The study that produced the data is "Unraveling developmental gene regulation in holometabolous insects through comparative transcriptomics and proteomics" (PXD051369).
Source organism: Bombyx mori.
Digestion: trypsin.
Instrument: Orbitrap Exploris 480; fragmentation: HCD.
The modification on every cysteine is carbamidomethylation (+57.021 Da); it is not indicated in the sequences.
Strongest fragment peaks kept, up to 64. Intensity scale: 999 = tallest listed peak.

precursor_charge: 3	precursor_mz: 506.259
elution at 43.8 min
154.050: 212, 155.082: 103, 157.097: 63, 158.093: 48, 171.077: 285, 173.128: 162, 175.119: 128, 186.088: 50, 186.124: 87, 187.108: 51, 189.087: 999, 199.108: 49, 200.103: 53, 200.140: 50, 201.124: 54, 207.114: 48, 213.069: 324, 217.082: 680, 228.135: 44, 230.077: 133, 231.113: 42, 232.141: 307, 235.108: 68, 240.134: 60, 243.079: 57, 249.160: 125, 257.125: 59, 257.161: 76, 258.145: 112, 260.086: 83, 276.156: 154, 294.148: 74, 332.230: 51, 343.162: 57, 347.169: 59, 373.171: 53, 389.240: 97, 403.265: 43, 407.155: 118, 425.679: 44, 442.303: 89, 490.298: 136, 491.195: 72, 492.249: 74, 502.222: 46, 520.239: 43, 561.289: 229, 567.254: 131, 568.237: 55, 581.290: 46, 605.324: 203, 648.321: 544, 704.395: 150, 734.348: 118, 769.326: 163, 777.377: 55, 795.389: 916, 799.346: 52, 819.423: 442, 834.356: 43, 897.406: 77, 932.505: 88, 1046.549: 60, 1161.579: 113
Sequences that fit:
1. AGAGVDNIDVDSAGKK 99%
Chemical formula: C62H105N19O25 | Theoretical neutral mass: 1515.7529 Da | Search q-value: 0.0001 | Observed mass: 1515.755 Da
Labelled peaks:
* 200.103 = b3
* 257.125 = b4
* 332.230 = y3
* 403.265 = y4
* 490.298 = y5
* 567.254 = b7-H2O
* 568.237 = b7-NH3
* 581.290 = y11++
* 605.324 = y6
* 704.395 = y7
* 819.423 = y8
* 932.505 = y9
* 1046.549 = y10
* 1161.579 = y11
Looks chimeric with: SEFSGDIEK [z=2] - b2 217.082, y2 276.156, y3 389.240, y5 561.289, y6 648.321, y7 795.389